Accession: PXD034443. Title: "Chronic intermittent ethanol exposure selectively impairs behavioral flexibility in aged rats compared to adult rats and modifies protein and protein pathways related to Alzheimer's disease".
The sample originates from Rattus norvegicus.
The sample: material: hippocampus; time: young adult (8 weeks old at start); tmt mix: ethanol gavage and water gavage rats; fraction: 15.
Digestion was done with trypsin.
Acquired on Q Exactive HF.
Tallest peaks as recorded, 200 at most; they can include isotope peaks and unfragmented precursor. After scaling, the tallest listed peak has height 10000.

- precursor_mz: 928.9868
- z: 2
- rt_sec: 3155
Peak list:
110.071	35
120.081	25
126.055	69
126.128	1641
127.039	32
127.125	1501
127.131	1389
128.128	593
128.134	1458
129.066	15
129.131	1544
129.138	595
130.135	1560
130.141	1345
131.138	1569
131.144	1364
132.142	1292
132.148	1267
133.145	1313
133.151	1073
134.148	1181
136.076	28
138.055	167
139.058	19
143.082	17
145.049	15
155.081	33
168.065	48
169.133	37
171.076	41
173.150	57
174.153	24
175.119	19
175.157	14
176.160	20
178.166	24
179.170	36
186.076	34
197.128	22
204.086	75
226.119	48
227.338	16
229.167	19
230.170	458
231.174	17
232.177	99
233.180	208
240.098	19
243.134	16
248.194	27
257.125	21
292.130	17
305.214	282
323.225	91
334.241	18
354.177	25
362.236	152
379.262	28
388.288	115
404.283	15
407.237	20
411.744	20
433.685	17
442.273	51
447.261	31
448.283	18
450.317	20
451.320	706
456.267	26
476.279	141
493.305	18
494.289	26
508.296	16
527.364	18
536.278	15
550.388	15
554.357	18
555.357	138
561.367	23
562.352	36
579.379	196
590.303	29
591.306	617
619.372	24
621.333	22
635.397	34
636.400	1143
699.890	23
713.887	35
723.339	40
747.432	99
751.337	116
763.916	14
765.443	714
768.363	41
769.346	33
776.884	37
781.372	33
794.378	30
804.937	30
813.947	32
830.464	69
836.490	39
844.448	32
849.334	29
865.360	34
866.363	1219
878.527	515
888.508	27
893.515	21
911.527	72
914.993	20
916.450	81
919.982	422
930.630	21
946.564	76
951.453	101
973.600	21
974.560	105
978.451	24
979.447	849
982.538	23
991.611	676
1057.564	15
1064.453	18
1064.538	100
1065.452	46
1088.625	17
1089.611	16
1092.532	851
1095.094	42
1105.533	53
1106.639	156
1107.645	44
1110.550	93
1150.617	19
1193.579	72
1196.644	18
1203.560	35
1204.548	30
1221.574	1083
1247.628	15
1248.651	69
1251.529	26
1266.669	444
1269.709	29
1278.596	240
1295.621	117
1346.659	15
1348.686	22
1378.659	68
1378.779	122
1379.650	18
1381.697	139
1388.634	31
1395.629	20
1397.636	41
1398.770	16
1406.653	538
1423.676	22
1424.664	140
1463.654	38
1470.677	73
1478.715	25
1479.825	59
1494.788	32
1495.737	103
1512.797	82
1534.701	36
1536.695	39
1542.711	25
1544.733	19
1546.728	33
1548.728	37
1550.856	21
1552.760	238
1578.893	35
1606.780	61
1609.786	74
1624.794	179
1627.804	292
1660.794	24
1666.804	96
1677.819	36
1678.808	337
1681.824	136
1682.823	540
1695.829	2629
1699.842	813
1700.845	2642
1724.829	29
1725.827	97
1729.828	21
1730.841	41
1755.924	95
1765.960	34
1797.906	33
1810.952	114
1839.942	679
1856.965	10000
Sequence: (tmtpro)-GNDC(cam)DLLEGQK(tmtpro)
Certainty: high, 99%
Modified residues: a TMTpro tag on the N-terminus, carbamidomethylation on C4 and a TMTpro tag on K11; Chemical formula: C65[13C]14H131N17[15N]4O27S; Calculated monoisotopic mass: 1855.9595 Da; Precursor mass error: -0.2 ppm; Matched intensity: 75%; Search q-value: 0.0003; Species: Rattus norvegicus
Ions assigned:
451.320: y1
579.379: y2
636.400: y3
765.443: y4
878.527: y5
991.611: y6
1106.639: y7
1266.669: y8
1381.697: y9
1495.737: y10
362.236: b1
476.279: b2
591.306: b3
751.337: b4
866.363: b5
979.447: b6
1092.532: b7
1221.574: b8
1278.596: b9
1406.653: b10
561.367: y2-H2O
562.352: y2-NH3
619.372: y3-NH3
747.432: y4-H2O
973.600: y6-H2O
1088.625: y7-H2O
1089.611: y7-NH3
1248.651: y8-H2O
1478.715: y10-NH3
849.334: b5-NH3
1203.560: b8-H2O
1204.548: b8-NH3
1388.634: b10-H2O
334.241: a1
448.283: a2
723.339: a4
951.453: a6
1064.538: a7
1193.579: a8
1378.659: a10
919.982: precursor-H2O(2+)
1856.965: precursor
305.214: whole tag
126.128: reporter
127.125: reporter
127.131: reporter
128.128: reporter
128.134: reporter
129.131: reporter
129.138: reporter
130.135: reporter
130.141: reporter
131.138: reporter
131.144: reporter
132.142: reporter
132.148: reporter
133.145: reporter
133.151: reporter
134.148: reporter
1107.645: y7 isotope
1379.650: a10 isotope